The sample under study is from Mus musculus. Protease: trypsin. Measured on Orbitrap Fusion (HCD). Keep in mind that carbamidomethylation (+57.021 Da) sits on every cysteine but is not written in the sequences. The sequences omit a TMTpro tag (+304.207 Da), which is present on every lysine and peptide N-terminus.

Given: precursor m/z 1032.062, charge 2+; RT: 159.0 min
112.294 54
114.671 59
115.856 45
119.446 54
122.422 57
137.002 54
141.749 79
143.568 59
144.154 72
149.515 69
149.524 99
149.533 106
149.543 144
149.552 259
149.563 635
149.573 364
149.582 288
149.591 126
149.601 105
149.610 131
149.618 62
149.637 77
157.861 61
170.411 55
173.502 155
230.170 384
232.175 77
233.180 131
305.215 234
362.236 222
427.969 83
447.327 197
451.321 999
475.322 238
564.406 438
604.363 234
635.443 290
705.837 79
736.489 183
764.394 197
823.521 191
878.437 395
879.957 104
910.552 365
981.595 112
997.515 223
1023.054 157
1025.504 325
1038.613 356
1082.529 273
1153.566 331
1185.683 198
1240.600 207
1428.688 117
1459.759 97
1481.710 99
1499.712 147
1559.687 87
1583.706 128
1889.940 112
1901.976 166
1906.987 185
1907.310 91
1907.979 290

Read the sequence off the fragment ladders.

At charge 2+, a precursor m/z of 1032.062 gives a neutral mass of 2062.109 Da.

y ions: C-terminus first, starting mass water plus a proton (19.018):
y1 451.321: +432.303 = K(+304.21)
y2 564.406: +113.085 = L/I
y3 635.443: +71.037 = A
y4 736.489: +101.046 = T
y5 823.521: +87.032 = S
y6 910.552: +87.031 = S
y7 981.595: +71.043 = A
y8 1038.613: +57.018 = G
y9 1185.683: +147.070 = F
y11 1459.759: +274.076 = possibly C(+57.02) + N (order not shown)
Gap from the last y ion to MH+: 603.36 = possibly L/I + W, after taking off the terminal +304.21 (order not shown)

Here is the b series, read from the N-terminus and starting from a proton (1.007):
b1 362.236: +361.229 = G with the terminal +304.21
b2 475.322: +113.086 = L/I
b3 604.363: +129.041 = E
b4 764.394: +160.031 = C(+57.02)
b5 878.437: +114.043 = N
b6 1025.504: +147.067 = F
b7 1082.529: +57.025 = G
b8 1153.566: +71.037 = A
b9 1240.600: +87.034 = S
b11 1428.688: +188.088 = possibly S + T (order not shown)
b12 1499.712: +71.024 = A
Whole peptide (MH+, less water) minus the last b ion: 545.39 = possibly K(+304.21) + L/I (order not shown)

So the match is GLECNFGASSTALK, and its mass works out to 2062.101 Da. These steps cannot tell L from I.

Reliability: very high, 99%
Matched peaks: cleaved tag = 305.22 | b1 = 362.24 | a2 = 447.33 | y1 = 451.32 | b2 = 475.32 | y2 = 564.41 | b3 = 604.36 | y3 = 635.44 | y4 = 736.49 | b4 = 764.39 | y5 = 823.52 | b5 = 878.44 | y6 = 910.55 | y7 = 981.60 | a6 = 997.52 | p-H2O^2 = 1023.05 | b6 = 1025.50 | y8 = 1038.61 | b7 = 1082.53 | b8 = 1153.57 | y9 = 1185.68 | b9 = 1240.60 | b11 = 1428.69 | y11 = 1459.76 | b12-H2O = 1481.71 | b12 = 1499.71